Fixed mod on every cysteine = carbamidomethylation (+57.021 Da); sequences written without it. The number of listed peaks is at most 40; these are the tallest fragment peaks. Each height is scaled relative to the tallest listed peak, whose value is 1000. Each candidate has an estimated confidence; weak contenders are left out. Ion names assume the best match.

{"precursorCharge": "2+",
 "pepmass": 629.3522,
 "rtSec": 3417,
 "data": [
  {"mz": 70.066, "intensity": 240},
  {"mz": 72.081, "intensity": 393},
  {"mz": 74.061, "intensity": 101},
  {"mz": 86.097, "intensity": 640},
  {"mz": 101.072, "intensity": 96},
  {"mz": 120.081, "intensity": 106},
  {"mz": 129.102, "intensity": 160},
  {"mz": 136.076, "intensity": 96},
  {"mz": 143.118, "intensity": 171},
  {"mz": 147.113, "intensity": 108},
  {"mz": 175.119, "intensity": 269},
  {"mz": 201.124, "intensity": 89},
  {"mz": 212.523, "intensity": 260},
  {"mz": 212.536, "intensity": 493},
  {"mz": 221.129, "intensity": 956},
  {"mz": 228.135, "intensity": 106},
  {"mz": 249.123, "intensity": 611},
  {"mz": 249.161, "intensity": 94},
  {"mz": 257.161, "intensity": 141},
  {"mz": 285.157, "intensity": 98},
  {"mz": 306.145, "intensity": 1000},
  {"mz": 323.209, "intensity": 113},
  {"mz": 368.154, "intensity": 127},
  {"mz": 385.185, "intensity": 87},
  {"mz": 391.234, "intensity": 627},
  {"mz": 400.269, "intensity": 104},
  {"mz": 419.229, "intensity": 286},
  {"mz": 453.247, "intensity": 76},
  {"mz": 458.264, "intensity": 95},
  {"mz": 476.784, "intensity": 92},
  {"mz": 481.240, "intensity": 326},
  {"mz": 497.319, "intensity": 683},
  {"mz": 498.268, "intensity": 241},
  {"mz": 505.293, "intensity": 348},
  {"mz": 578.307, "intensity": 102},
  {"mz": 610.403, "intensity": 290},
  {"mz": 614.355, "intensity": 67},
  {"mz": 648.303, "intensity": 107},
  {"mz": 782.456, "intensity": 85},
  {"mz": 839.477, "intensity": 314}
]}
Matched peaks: {"70.07": "immonium P", "74.06": "a1", "86.10": "immonium L/I", "120.08": "immonium F", "175.12": "y1", "221.13": "a2", "228.14": "internal GIG", "249.12": "b2", "285.16": "internal GIGG", "306.15": "b3", "323.21": "internal PPK", "391.23": "a4", "400.27": "y3", "419.23": "b4", "476.78": "y9 2+", "497.32": "y4", "505.29": "y10 2+", "610.40": "y5", "648.30": "b7", "782.46": "y7", "839.48": "y8"}
Best candidate: TFGIGGDLPPKR, 99%
Calculated monoisotopic mass: 1256.6877 Da
Explained intensity: 69%
Bonds covered: 8 of 11
Source protein: 60S ribosomal protein L8 (CNAG_05555, J9VX05)
Protein's organism: Cryptococcus neoformans
Precursor neutral mass: 1256.690 Da
Residues the ladder does not order: T1-F2, G6-D7, P10-K11

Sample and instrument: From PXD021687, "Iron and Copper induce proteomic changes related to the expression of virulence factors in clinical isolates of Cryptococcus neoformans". Species sampled: Cryptococcus neoformans VNI. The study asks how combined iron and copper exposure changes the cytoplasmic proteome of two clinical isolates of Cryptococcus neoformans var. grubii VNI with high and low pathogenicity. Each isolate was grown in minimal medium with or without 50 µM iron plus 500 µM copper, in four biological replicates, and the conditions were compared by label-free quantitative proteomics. Cells were broken by bead beating in lysis buffer and the cytoplasmic extract was cleaned on a concentrator gel. Proteins were reduced, alkylated and digested in-gel with trypsin. Label-free nanoLC-MS/MS was run on an EASY-nLC1000 with a Q Exactive HF. Recorded for this sample: strain: clinical isolate 2807 (VNI); material: cytoplasmic protein extract of yeast cells; medium: minimal medium. Cleavage enzyme: trypsin. Analysis was carried out on Q Exactive HF.